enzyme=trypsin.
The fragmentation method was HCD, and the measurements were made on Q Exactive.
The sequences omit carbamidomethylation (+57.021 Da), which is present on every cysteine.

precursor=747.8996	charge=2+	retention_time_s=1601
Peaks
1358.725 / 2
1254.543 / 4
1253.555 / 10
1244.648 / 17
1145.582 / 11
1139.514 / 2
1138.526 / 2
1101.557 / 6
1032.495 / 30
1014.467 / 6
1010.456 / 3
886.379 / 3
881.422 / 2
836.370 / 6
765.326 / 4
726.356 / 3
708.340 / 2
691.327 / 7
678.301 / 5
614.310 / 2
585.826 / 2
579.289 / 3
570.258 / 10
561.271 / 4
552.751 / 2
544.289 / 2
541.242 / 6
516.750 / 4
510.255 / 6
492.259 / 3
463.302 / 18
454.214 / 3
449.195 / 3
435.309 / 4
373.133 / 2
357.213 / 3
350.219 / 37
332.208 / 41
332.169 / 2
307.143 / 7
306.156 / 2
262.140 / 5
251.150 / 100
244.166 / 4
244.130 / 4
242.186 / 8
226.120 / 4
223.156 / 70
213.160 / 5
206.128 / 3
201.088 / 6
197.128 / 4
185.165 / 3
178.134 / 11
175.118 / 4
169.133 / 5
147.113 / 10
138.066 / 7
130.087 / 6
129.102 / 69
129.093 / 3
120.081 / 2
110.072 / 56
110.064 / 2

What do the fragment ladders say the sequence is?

Precursor (2+) at m/z 747.8996: neutral mass 1493.785 Da.

The y ions, taken from the C-terminus, build up from water plus a proton (19.018):
y1 147.113: +128.095 = K
y2 307.143: +160.030 = C(+57.02)
y3 454.214: +147.071 = F
y4 541.242: +87.028 = S
y5 678.301: +137.059 = H
y6 765.326: +87.025 = S
y7 836.370: +71.044 = A
y9 1032.495: +196.125 = a gap that may be P + V (this step gives no order)
y10 1145.582: +113.087 = L/I
y11 1244.648: +99.066 = V
The last y ion falls 250.14 short of MH+, which corresponds to a gap that may be H + L/I (this step gives no order)

b series (read from the N-terminus; start 1.007, a proton):
b2 251.150: +250.143 = a gap that may be H + L/I (this step gives no order)
b3 350.219: +99.069 = V
b4 463.302: +113.083 = L/I

These steps get as far as [250.143 Da]VL[196.125 Da]ASHSFCK, leaving the gaps open. Each L may be isoleucine.

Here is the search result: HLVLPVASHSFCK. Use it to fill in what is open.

HL accounts for the 250.143 gap (calc. 250.143).
PV accounts for the 196.125 gap (calc. 196.121).
Total: 1493.781 Da calculated, 1493.785 Da from the precursor.

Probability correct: 99%
What each peak is: 147.113 is y1 | 307.143 is y2 | 454.214 is y3 | 541.242 is y4 | 678.301 is y5 | 765.326 is y6 | 836.370 is y7 | 1032.495 is y9 | 516.750 is y9(2+) | 1145.582 is y10 | 1244.648 is y11 | 251.150 is b2 | 350.219 is b3 | 463.302 is b4 | 129.102 is y1-18 | 130.087 is y1-17 | 614.310 is y11-17(2+) | 332.208 is b3-18 | 585.826 is b11-18(2+) | 223.156 is a2 | 435.309 is a4 | 169.133 is int PV-28 | 185.165 is int LV-28 | 197.128 is int PV | 213.160 is int LV | 492.259 is int PVASH | 579.289 is int PVASHS | 110.072 is imm(H) | 120.081 is imm(F)